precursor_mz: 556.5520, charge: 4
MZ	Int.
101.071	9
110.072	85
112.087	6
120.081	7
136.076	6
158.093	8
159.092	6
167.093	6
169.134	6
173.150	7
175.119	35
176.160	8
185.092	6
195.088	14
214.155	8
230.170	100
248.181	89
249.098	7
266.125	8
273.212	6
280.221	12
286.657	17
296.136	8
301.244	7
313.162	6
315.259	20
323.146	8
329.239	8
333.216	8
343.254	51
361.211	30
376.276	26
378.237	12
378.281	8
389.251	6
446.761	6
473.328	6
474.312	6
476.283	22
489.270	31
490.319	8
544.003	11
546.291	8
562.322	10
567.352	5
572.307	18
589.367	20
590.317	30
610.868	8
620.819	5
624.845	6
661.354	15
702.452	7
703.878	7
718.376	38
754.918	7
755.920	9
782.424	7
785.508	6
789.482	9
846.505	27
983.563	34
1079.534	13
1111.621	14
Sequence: [TMT6plex]-MQTAGVTGHQHGSILSTLR, almost certain, 99%
Formula: C91[13C]4H160N29[15N]O29S
Monoisotopic mass: 2222.1793 Da
Precursor mass error: -0.2 ppm
Bonds covered: 16 of 18
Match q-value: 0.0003
Protein match: Mitochondrial coenzyme A transporter SLC25A42 (Slc25a42, Q8R0Y8)
Precursor neutral mass: 2222.179 Da
Explained peaks: 230.170: whole tag; 110.072: imm(H); 718.376: b5; 175.119: y1; 983.563: y9; 489.270: b2; 590.317: b3; 361.211: b1; 846.505: y8; 476.283: y4; 589.367: y5; 572.307: b3-H2O; 661.354: b4; 1111.621: y10; 195.088: int GH; 562.322: a3; 101.071: imm(Q); 789.482: y7; 333.216: a1; 296.136: int TGH; 266.125: int HQ; 323.146: int GHQ; 158.093: y1-NH3; 703.878: y13 2+; 702.452: y6; 167.093: int GH-CO; 112.087: imm(R-NH3); 389.251: y3; 624.845: y11 2+; 620.819: b10 2+

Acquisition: Sample source (organism): Mus musculus. Conditions of this sample: strain: C57BL/6J; material: heart left ventricle. Cleavage enzyme: trypsin. The instrument was Q Exactive, and the fragmentation method was HCD.